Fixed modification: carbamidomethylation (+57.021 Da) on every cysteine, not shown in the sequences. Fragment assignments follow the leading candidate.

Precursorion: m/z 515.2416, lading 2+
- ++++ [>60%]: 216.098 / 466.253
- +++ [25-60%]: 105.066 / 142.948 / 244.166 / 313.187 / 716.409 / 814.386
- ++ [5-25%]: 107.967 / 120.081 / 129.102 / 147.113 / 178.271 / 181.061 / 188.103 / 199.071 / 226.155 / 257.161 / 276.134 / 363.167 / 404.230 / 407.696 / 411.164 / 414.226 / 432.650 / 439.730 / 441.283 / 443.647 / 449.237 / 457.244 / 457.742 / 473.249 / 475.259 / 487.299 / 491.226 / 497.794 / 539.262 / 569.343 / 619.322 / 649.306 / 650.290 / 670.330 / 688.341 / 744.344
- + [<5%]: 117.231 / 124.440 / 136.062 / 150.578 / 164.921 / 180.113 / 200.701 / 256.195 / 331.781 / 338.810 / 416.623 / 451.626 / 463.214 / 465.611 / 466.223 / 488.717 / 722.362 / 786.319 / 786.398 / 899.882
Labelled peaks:
- 147.113: y1 +K
- 244.166: y2 +P
- 411.164: y3 +S[Phospho]
- 539.262: y4 +K
- 814.386: y6 +FQ
- 407.696: y6^2+
- 216.098: b2 +SQ
- 363.167: b3 +F
- 491.226: b4 +Q
- 619.322: b5 +K
- 786.319: b6 +S[Phospho]
- 129.102: y1-H2O
- 226.155: y2-H2O
- 313.187: y3-H3PO4
- 441.283: y4-H3PO4
- 569.343: y5-H3PO4
- 649.306: y5-H2O
- 650.290: y5-NH3
- 716.409: y6-H3PO4
- 463.214: y7-NH3^2+
- 199.071: b2-NH3
- 688.341: b6-H3PO4
- 188.103: a2
- 466.253: parent-H3PO4^2+
- 257.161: QK internal
- 276.134: QF internal
- 404.230: FQK internal
- 120.081: imm(F)
Proposed peptide: SQFQKS[Phospho]PK (0.99)
Molecular formula: C42H69N12O16P
Monoisotopic mass: 1028.4692 Da
Precursor error: -0.5 ppm
Matched intensity: 65%
Bond coverage: 6 of 7
Stretches of unproven order: S1-Q2

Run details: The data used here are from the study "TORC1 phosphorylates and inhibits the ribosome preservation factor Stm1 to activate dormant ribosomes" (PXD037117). Species in the dataset: Saccharomyces cerevisiae and Homo sapiens. Sample conditions: extract: phosphopeptides (Fe(III)-IMAC enrichment). The instrument in this experiment was Orbitrap Fusion Lumos.